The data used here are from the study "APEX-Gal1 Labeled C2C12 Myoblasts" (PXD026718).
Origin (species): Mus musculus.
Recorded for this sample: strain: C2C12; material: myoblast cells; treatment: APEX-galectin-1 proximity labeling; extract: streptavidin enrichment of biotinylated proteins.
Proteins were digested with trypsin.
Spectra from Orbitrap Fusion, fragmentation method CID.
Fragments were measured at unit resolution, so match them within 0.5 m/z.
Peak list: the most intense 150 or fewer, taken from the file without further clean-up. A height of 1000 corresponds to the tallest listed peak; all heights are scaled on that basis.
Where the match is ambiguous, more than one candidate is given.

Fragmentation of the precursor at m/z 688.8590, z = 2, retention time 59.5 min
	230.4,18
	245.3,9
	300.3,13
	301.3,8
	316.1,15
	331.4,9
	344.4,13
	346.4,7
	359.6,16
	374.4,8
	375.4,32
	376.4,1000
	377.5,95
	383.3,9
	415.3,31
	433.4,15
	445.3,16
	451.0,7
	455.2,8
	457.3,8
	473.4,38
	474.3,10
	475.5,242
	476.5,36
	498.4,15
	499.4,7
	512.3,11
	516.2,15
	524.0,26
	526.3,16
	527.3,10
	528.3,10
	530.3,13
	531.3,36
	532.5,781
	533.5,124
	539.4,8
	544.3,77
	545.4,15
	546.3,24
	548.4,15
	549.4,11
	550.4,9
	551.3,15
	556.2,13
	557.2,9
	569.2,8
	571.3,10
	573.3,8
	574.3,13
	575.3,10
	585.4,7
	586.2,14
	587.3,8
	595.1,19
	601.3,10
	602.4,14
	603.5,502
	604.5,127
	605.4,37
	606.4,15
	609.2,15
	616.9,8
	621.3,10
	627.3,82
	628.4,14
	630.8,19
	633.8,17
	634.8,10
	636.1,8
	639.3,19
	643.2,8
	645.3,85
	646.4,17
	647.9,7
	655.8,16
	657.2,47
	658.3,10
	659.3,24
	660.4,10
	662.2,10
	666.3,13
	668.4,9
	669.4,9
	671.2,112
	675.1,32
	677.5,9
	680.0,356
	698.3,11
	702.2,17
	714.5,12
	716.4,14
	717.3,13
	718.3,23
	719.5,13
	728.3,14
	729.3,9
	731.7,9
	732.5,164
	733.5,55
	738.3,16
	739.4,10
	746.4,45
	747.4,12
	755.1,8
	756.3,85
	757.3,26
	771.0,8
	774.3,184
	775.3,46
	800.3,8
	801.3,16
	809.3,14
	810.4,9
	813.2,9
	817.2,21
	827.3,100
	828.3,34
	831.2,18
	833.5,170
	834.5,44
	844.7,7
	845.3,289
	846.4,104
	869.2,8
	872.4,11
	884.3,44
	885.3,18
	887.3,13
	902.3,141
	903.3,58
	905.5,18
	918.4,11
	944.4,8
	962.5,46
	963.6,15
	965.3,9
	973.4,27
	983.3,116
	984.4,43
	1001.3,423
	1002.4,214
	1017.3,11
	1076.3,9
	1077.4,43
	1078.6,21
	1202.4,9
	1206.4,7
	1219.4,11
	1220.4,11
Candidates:
1) VAEDETEAGVK(+229.16), 0.99
Formula: C55[13C]4H98N13[15N]O23 | Monoisotopic mass: 1375.7034 Da | Error: +0.0 ppm | Taxon: Mus musculus | Precursor neutral mass: 1375.703 Da | Order not fixed by the main ion series: V1-E3
Peak annotations: 376.4 = y1; 475.5 = y2; 532.5 = y3; 603.5 = y4; 732.5 = y5; 833.5 = y6; 962.5 = y7; 1077.4 = y8; 415.3 = b4; 544.3 = b5; 645.3 = b6; 774.3 = b7; 845.3 = b8; 902.3 = b9; 1001.3 = b10; 627.3 = b6-H2O; 756.3 = b7-H2O; 827.3 = b8-H2O; 884.3 = b9-H2O; 983.3 = b10-H2O; 746.4 = a7; 973.4 = a10; 680.0 = precursor-H2O^2+; 377.5 = y1 iso1; 476.5 = y2 iso1; 533.5 = y3 iso1; 545.4 = b5 iso1; 604.5 = y4 iso1; 628.4 = b6-H2O iso1; 646.4 = b6 iso1; 733.5 = y5 iso1; 757.3 = b7-H2O iso1; 775.3 = b7 iso1; 828.3 = b8-H2O iso1; 834.5 = y6 iso1; 846.4 = b8 iso1; 885.3 = b9-H2O iso1; 903.3 = b9 iso1; 963.6 = y7 iso1; 984.4 = b10-H2O iso1; 1002.4 = b10 iso1; 1078.6 = y8 iso1